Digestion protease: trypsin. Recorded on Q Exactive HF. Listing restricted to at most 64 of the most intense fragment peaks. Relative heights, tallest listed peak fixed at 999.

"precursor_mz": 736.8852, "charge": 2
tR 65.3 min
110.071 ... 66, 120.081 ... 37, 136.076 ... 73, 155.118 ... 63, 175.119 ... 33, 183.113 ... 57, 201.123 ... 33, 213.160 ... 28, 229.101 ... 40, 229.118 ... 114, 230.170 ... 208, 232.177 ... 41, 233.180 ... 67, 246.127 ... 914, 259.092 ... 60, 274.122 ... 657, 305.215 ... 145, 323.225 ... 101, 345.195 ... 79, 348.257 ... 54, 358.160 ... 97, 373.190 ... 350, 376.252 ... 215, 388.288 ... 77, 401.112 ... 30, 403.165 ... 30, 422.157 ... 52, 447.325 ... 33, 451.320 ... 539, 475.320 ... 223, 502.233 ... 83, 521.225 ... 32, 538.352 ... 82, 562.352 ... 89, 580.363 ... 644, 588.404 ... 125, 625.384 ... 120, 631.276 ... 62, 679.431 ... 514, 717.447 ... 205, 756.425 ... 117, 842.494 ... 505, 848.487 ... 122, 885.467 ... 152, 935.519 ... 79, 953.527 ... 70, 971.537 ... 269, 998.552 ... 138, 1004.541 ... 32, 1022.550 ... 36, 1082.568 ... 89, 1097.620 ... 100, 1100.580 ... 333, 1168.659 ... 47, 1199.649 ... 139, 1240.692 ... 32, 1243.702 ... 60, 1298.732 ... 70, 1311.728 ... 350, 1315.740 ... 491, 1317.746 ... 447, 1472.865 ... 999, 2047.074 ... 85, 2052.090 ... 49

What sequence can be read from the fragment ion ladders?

Converting the precursor at m/z 736.8852 (2+) to neutral mass gives 1471.756 Da.

We read the y series from the C-terminus, starting from water plus a proton (19.018):
y1 451.320: +432.302 = K(+304.21)
y2 580.363: +129.043 = E
y3 679.431: +99.068 = V
y4 842.494: +163.063 = Y
y5 971.537: +129.043 = E
y6 1100.580: +129.043 = E
y7 1199.649: +99.069 = V
Beyond the last y ion, up to the whole peptide (MH+): 273.11 = a gap that could be C(+57.02) + L/I, or S + W

b series, read from the N-terminus, starting from a proton (1.007):
b2 274.122: +273.115 = a gap that could be C(+57.02) + L/I, or S + W
b3 373.190: +99.068 = V
b4 502.233: +129.043 = E
b5 631.276: +129.043 = E

Putting the steps together: <273.115>VEEYVEK[TMTpro]. This is not a full sequence.

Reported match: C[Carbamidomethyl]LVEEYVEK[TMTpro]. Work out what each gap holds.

273.115: C[Carbamidomethyl]L, 273.115 by calculation
Whole peptide: calculated 1471.755 Da, measured 1471.756.

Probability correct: 99%
Fragment ions:
* 136.076 = immonium Y
* 201.123 = internal VE-CO
* 213.160 = internal LV
* 229.118 = internal VE
* 246.127 = a2
* 259.092 = internal EE
* 274.122 = b2
* 305.215 = whole tag
* 345.195 = a3
* 358.160 = internal VEE
* 373.190 = b3
* 422.157 = internal EEY
* 451.320 = y1
* 502.233 = b4
* 521.225 = internal VEEY
* 562.352 = y2-H2O
* 580.363 = y2
* 631.276 = b5
* 679.431 = y3
* 842.494 = y4
* 953.527 = y5-H2O
* 971.537 = y5
* 1082.568 = y6-H2O
* 1100.580 = y6
* 1199.649 = y7